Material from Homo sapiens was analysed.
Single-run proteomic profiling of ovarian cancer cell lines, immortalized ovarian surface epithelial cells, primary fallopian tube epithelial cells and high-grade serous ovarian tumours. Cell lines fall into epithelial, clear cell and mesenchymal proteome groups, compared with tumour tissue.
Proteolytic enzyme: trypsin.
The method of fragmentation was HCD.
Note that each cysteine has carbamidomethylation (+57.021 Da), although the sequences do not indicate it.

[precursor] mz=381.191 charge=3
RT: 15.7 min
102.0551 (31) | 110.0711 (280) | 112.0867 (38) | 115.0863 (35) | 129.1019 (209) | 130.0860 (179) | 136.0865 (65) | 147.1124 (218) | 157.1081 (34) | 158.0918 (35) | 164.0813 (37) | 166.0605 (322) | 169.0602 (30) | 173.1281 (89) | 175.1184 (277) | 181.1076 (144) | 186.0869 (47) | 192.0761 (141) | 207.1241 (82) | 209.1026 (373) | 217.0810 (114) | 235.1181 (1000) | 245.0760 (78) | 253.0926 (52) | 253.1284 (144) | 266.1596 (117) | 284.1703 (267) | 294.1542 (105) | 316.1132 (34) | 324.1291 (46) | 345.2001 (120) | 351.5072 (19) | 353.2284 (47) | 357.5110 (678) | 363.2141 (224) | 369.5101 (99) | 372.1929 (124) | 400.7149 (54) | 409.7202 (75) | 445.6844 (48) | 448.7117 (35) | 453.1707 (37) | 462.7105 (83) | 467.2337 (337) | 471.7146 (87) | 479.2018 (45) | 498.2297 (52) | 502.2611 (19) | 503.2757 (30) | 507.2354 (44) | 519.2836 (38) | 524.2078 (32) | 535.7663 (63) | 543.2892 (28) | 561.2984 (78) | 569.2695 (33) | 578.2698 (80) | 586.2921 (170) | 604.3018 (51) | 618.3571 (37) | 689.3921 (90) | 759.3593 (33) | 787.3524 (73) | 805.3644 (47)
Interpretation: AHDEAVRSEK
Confidence in the match: 0.99
Modified residues: none | Calculated monoisotopic mass: 1140.5523 Da | Share of listed intensity explained: 41% | Bond coverage: 7 of 9 | Source protein: Pescadillo homolog (PES1, O00541) | Position in protein: 571-580 | Organism: Homo sapiens | Observed mass: 1140.551 Da
Annotated peaks: imm. E at 102.0551, imm. H at 110.0711, imm. R-NH3 at 112.0867, y1-H2O at 129.1019, y1-NH3 at 130.0860, y1 at 147.1124, a2 at 181.1076, b2 at 209.1026, DEA internal at 316.1132, b3 at 324.1291, y6(2+) at 345.2001, y9(3+) at 357.5110, y7-H2O(2+) at 400.7149, y7(2+) at 409.7202, b4 at 453.1707, y8(2+) at 467.2337, b9(2+) at 498.2297, y4-NH3 at 502.2611, y4 at 519.2836, b5 at 524.2078, y9(2+) at 535.7663, y5 at 618.3571, y6 at 689.3921